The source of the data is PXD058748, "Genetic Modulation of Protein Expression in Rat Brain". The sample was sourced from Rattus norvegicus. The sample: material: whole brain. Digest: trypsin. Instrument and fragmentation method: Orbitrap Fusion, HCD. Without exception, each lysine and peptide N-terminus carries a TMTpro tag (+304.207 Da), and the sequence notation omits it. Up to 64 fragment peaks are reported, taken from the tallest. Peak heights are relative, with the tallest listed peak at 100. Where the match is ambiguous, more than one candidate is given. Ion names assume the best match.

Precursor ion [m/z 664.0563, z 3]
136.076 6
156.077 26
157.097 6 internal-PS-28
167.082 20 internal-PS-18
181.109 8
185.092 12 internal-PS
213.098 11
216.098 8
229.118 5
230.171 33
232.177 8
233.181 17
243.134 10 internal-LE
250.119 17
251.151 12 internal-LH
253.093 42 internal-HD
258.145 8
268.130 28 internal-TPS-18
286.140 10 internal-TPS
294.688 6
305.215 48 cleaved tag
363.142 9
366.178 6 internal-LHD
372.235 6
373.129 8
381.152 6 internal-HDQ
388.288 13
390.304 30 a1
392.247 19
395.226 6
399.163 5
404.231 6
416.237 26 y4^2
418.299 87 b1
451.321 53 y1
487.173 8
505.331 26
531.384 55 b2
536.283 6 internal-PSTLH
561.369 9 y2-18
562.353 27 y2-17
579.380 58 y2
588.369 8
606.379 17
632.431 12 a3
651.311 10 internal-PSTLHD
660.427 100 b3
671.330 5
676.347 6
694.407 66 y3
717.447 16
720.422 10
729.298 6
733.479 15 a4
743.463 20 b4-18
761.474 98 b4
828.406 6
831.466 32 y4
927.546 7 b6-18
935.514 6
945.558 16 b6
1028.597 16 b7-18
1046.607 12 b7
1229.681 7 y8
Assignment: LLETPSTLHDQK (prob. 99%)
Modifications: only the fixed ones
Matched intensity: 74%
Cleavages seen: 10 of 11
Source protein: Exocyst complex component 2 (Exoc2, O54921)
Location: 343-354
Protein's organism: Rattus norvegicus
Measured neutral mass: 1989.147 Da
Residues the ladder does not order: P5-S6